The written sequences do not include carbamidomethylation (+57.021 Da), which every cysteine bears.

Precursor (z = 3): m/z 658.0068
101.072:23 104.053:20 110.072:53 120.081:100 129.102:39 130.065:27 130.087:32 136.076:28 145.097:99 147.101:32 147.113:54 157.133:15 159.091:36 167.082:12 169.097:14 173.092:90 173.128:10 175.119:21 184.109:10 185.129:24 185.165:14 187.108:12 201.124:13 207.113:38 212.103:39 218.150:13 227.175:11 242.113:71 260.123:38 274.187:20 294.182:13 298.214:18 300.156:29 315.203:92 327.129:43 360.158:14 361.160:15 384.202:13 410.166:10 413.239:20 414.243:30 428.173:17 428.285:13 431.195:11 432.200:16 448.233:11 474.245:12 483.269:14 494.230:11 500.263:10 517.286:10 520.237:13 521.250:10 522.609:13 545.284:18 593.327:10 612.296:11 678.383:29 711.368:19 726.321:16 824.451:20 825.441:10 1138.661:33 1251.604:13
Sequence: TASFPNDTPMVFHVIPAK
Estimated confidence: 90%
Modifications: none; Formula: C91H138N22O25S; Monoisotopic mass: 1970.9924 Da; Precursor error: +3.1 ppm; Matched intensity: 56%; Cleavages seen: 7 of 17; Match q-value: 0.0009; Source protein: Calponin-homology (CH) domain-containing protein (CHLRE_17g704300v5, A0A2K3CP55); Observed mass: 1970.999 Da
Interpreted peaks:
mz,ion
120.081,imm(F)
145.097,a2
315.203,y3
173.092,b2
242.113,b3-H2O
147.113,y1
110.072,imm(H)
327.129,internal-PND
129.102,y1-H2O
212.103,internal-PN
260.123,b3
1138.661,y10
130.087,y1-NH3
104.053,imm(M)
711.368,internal-PMVFHV
483.269,internal-VFHV
169.097,internal-PA
428.285,y4
201.124,y2-NH3
218.150,y2
384.202,internal-VFH
612.296,internal-PMVFH
184.109,internal-PN-CO

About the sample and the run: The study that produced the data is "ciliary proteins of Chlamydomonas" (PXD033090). The sample analysed here came from Chlamydomonas reinhardtii. Sample conditions: strain: 21gr (CC-1690, mt+); genotype: wild type; material: cilia. The protein sample was treated with trypsin for digestion. MS2 spectra: HCD, acquired on Q Exactive HF.